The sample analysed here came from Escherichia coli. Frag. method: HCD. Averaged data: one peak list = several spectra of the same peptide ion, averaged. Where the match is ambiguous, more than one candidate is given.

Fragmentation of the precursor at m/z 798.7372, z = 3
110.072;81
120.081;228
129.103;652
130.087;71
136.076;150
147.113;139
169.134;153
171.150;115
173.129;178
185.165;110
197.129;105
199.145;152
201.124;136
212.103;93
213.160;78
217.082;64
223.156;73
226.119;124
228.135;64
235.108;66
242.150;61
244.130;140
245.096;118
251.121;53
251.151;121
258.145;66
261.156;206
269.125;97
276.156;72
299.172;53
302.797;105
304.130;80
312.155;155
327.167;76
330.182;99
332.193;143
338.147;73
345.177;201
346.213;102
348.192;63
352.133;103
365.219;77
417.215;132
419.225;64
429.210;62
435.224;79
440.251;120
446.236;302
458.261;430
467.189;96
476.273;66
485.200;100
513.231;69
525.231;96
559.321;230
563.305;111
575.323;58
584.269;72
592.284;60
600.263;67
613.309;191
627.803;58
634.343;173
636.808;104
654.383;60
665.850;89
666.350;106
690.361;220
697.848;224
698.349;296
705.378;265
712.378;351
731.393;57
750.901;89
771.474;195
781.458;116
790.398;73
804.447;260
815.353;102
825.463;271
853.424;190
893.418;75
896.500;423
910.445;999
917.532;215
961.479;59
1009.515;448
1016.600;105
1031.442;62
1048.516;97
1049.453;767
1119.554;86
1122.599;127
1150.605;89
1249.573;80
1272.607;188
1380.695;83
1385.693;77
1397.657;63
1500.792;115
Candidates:
1. TDKIPVDSNSSGALVGYMLNANK (prob. 99%)
Molecular formula: C102H168N28O36S | Calculated monoisotopic mass: 2393.1897 Da | Bonds covered: 14 of 22 | Order not fixed by the main ion series: T1-D2, P5-V6, D7-A13
Interpreted peaks: 147.113 [y1] | 261.156 [y2] | 332.193 [y3] | 446.236 [y4] | 559.321 [y5] | 690.361 [y6] | 853.424 [y7] | 910.445 [y8] | 1009.515 [y9] | 1122.599 [y10] | 217.082 [b2] | 345.177 [b3] | 458.261 [b4] | 654.383 [b6] | 1272.607 [b13] | 636.808 [b13^2] | 1385.693 [b14] | 129.103 [y1-H2O] | 130.087 [y1-NH3] | 244.130 [y2-NH3] | 429.210 [y4-NH3] | 893.418 [y8-NH3] | 327.167 [b3-H2O] | 440.251 [b4-H2O] | 592.284 [b12-H2O^2] | 627.803 [b13-H2O^2] | 242.150 [internal-GAL] | 299.172 [internal-LNA] | 312.155 [internal-PVD] | 352.133 [internal-GYM] | 513.231 [internal-PVDSN] | 600.263 [internal-PVDSNS] | 136.076 [immonium Y]